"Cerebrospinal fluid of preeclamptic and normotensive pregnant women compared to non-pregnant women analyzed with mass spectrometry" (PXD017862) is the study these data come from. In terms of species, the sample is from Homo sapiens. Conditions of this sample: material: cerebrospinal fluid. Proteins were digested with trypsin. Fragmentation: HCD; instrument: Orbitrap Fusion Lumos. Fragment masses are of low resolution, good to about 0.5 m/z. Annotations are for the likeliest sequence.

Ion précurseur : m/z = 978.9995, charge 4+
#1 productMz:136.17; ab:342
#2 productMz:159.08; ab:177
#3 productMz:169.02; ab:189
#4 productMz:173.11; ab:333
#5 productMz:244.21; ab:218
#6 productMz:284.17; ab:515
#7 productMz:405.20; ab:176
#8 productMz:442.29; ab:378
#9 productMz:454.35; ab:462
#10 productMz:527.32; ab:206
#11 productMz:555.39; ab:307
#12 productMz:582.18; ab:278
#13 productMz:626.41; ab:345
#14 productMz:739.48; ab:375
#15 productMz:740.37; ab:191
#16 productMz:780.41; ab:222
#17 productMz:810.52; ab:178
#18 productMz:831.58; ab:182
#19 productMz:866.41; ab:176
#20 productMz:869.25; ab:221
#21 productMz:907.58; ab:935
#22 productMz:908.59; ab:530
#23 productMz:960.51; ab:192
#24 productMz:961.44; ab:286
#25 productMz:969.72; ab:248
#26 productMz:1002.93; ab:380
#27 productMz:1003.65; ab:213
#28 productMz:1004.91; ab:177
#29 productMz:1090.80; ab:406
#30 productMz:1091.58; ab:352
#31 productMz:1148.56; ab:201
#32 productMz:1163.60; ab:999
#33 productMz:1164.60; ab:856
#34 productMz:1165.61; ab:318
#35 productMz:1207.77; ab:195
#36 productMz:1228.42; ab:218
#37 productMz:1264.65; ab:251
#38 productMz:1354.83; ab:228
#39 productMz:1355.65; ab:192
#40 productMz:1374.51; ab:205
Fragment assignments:
| m/z | ion |
|---|---|
| 442.29 | y4 |
| 555.39 | y5 +L |
| 626.41 | y6 +A |
| 739.48 | y7 +L |
| 810.52 | y8 +A |
| 907.58 | y9 +P |
| 454.35 | y9^2+ |
| 969.72 | y18^2+ |
| 780.41 | y22^3+ |
| 1228.42 | b12 |
| 1207.77 | b23^2+ |
| 1354.83 | b25^2+ +MY |
| 1002.93 | b28^3+ +LNA |
| 173.11 | a2 |
| 960.51 | y18-H2O^2+ or y10-H2O |
| 136.17 | imm Y |
| 740.37 | y7 isotope |
| 908.59 | y9 isotope |
Likeliest peptide: TVGSEVQDSHSTSYPSLLSHLTSMYLNAPALALPVAR
Confidence in the match: strong
Formula: C172H274N46O56S | Monoisotopic mass: 3911.9728 Da | Mass error: -1.0 ppm | Matched intensity: 47% | Taxon: Homo sapiens | Stretches of unproven order: T1-T12, S13-P15, S16-S19, H20-S23, M24-Y25, L26-A28, P34-R37